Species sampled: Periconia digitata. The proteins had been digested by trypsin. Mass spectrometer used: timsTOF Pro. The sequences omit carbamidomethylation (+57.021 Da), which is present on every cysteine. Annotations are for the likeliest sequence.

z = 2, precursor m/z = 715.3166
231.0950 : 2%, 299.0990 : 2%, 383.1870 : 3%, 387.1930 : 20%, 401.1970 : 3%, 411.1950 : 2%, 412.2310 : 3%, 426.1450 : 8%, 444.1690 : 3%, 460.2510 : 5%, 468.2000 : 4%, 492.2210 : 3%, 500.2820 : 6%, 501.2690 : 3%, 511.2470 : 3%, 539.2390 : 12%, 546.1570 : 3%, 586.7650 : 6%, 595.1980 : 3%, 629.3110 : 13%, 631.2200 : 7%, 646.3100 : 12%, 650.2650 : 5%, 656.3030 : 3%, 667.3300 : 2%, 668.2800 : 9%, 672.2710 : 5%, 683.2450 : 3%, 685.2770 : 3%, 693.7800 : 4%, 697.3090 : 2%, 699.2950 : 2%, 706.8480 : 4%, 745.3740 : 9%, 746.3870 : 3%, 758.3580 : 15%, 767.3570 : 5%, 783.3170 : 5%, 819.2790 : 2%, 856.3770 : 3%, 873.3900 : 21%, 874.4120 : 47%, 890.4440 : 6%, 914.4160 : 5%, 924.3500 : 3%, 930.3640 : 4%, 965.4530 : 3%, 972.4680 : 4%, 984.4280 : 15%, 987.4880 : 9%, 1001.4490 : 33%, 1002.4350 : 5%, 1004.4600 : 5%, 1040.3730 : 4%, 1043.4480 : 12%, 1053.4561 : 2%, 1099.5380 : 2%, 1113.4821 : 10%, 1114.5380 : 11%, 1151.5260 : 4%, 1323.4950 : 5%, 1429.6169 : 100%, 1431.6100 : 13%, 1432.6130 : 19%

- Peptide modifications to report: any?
  None.

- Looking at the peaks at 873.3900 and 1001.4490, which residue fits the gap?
  Spacing 128.0590 -> glutamine (Q), residue mass 128.0586.

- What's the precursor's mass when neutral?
  In daltons, 1428.619, from (m/z − 1.00728) × 2.

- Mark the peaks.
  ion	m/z
y_3 +PDR	387.1930
y_4 +L	500.2820
y_5 +E	629.3110
y_6 +E	758.3580
y_7 +D	873.3900
y_8 +Q	1001.4490
y_9 +I	1114.5380
b_6	672.2710
b_8 +EE	930.3640
b_9 +L	1043.4480
y_7-NH3	856.3770
y_8-NH3	984.4280
y_8-H2O(2+)	492.2210
b_4-H2O	411.1950
b_5-H2O	539.2390
b_7-H2O	783.3170

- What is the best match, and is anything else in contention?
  {"EGEIQDEELPDR": 0.99}

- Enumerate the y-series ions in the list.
  y3, y4, y5, y6, y7, y8 and y9.

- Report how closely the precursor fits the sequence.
  From the calculated m/z, 715.3257, an error of -12.7 ppm follows.

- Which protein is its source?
  Trichothecene 3-O-acetyltransferase-like N-terminal domain-containing protein (PDIGIT_LOCUS11100, A0A9W4UL43), residues 237 to 248.